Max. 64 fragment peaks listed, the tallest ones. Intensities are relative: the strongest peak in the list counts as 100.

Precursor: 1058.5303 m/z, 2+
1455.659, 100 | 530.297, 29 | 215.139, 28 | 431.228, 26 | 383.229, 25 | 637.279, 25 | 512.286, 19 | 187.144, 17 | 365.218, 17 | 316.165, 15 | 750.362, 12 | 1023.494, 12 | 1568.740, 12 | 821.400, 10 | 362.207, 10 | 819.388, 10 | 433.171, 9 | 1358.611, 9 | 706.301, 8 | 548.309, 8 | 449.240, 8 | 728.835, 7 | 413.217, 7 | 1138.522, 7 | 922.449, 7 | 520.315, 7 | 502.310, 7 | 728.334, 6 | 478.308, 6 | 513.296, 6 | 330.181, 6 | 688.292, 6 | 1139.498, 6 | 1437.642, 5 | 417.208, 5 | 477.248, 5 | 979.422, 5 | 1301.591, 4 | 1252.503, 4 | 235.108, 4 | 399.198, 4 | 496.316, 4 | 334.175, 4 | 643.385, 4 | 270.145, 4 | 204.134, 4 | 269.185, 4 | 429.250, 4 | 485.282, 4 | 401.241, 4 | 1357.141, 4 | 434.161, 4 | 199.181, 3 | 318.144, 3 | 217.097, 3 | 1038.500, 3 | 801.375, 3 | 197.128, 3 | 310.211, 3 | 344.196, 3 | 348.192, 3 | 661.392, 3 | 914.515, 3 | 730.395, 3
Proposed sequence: TLFSVIPGYDTTAIC(cam)C(cam)LGK
Posterior probability: 99%
Alternatives: none
Modified residues: carbamidomethylation on C15 and carbamidomethylation on C16
Formula: C94H150N22O29S2
Calculated mass: 2115.0380 Da
Precursor mass error: +3.8 ppm
Protein match: Cytosol aminopeptidase (DPMN_167154, A0A9D4IYI9)
Residues: 56-74
Precursor neutral mass: 2115.046 Da
Peaks accounted for: 204.134 is y2 | 477.248 is y4 | 637.279 is y5 | 750.362 is y6 | 821.400 is y7 | 922.449 is y8 | 1023.494 is y9 | 1138.522 is y10 | 1301.591 is y11 | 1358.611 is y12 | 1455.659 is y13 | 728.334 is y13++ | 1568.740 is y14 | 215.139 is b2 | 362.207 is b3 | 449.240 is b4 | 548.309 is b5 | 661.392 is b6 | 1437.642 is y13-H2O | 197.128 is b2-H2O | 344.196 is b3-H2O | 431.228 is b4-H2O | 530.297 is b5-H2O | 643.385 is b6-H2O | 187.144 is a2 | 520.315 is a5 | 217.097 is FS-H2O internal | 235.108 is FS internal | 310.211 is VIP internal | 316.165 is FSV-H2O internal | 318.144 is PGY internal | 330.181 is LFS-H2O internal | 334.175 is FSV internal | 348.192 is LFS internal | 433.171 is PGYD internal | 728.835 is y13++ isotope

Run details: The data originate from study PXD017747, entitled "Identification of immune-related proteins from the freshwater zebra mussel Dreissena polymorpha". The origin of the sample is Dreissena polymorpha. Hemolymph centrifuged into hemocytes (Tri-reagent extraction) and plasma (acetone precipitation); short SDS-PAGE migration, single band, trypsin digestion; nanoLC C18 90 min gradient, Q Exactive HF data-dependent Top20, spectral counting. Protein digestion was performed with trypsin. Instrument for these spectra: Q Exactive HF.